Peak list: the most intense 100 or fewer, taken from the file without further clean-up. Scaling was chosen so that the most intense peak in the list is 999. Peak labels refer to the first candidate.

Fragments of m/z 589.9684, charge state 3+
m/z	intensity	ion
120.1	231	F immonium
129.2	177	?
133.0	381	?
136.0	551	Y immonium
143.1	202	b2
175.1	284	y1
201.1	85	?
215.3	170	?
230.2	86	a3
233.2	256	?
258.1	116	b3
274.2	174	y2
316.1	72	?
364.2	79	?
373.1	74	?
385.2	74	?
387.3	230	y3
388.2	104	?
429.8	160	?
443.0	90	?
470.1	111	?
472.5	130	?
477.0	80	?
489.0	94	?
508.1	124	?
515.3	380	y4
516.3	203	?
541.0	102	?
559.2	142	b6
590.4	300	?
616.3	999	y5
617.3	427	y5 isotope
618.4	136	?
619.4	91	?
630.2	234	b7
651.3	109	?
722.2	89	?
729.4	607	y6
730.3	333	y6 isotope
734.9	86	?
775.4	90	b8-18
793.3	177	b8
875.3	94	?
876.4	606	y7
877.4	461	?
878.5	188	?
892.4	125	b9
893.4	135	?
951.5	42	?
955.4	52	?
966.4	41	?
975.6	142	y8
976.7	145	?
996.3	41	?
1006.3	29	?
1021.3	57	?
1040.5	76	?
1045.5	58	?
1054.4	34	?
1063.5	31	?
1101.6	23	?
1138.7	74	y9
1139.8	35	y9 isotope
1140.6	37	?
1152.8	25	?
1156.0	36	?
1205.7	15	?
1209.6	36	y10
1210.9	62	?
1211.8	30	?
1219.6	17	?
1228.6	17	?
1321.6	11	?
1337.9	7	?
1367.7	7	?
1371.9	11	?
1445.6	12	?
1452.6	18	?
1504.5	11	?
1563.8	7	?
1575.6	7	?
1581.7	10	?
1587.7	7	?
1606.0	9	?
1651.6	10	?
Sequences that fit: {"AADGDEAYVFITQLVR": 0.99}
PTMs: none
Chemical formula: C79H122N20O26
Theoretical neutral mass: 1766.8839 Da
Error: -0.3 ppm
Matched intensity: 54%
Cleavages seen: 12 of 15
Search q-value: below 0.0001
Protein: E3 ubiquitin-protein ligase UBR4 isoform X1 (LOC108695960, A0A8J1L8A9)
Precursor neutral mass: 1766.883 Da
Stretches of unproven order: G4-E6

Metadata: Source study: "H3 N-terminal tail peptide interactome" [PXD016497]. Biological source: Xenopus laevis. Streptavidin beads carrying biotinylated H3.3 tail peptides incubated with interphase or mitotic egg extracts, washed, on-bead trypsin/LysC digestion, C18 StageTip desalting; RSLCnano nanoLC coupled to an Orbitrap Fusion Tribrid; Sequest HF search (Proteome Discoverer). The sample: material: egg extract; extract: biotinylated H3.3 N-terminal tail peptide pull-down, streptavidin beads. Cleaved with trypsin. MS/MS fragmentation: HCD. Fragment m/z values are accurate only to about 0.5.